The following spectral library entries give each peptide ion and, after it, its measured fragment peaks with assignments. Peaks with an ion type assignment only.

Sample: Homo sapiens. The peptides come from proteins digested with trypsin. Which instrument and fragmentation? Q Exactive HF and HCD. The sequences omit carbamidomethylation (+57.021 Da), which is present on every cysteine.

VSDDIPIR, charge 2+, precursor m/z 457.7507
159.113 515 a2
169.097 267 b2-H2O
175.119 999 y1
187.108 324 b2
385.256 599 y3
498.340 822 y4
613.370 349 y5
728.394 598 y6
815.428 993 y7
Probability: 99%

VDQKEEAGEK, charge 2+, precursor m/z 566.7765
101.071 306 immonium Q
102.055 127 immonium E
129.102 999 y1-H2O
130.086 363 y1-NH3
147.112 724 y1
187.107 300 a2
215.103 307 b2
258.144 206 y2-H2O
276.156 213 y2
333.175 205 y3
404.213 297 y4
450.722 447 y8-H2O^2
451.217 856 y8-NH3^2
459.727 276 y8^2
508.722 181 y9-NH3^2
517.240 612 y9^2
533.248 242 y5
662.296 613 y6
790.393 477 y7
918.440 167 y8
1033.469 239 y9
Probability: 99%

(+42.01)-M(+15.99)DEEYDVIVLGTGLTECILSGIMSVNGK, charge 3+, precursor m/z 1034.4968
190.053 999 b1
204.135 276 y2
305.080 270 b2
318.176 619 y3
374.119 775 internal DEE
434.122 291 b3
504.279 463 y5
563.165 644 b4
635.320 408 y6
805.428 472 y8
841.253 368 b6
892.455 635 y9
940.326 506 b7
1005.540 523 y10
1053.402 225 b8
1508.721 246 y14
1593.733 288 b14
Probability: 99%

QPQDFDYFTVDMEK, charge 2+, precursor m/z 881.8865
101.071 424 a1
104.053 162 immonium M
120.081 660 immonium F
129.102 475 y1-H2O
130.086 324 y1-NH3
136.076 717 immonium Y
147.113 606 y1
201.123 161 internal TV
208.108 680 b2-H2O
209.092 399 b2-NH3
216.098 152 internal QD-CO
226.120 241 b2
244.093 469 internal QD
258.144 335 y2-H2O
263.102 190 internal DF
276.155 267 y2
316.151 165 internal TVD
337.150 879 b3-NH3
407.197 618 y3
452.177 996 b4-NH3
522.223 707 y4
621.295 262 y5
713.286 233 b6-H2O
714.272 257 b6-NH3
722.340 557 y6
869.409 551 y7
872.879 797 precursor-H2O^2
873.380 999 precursor-NH3^2
1032.471 488 y8
1147.499 688 y9
1294.570 278 y10
1409.596 235 y11
Probability: 99%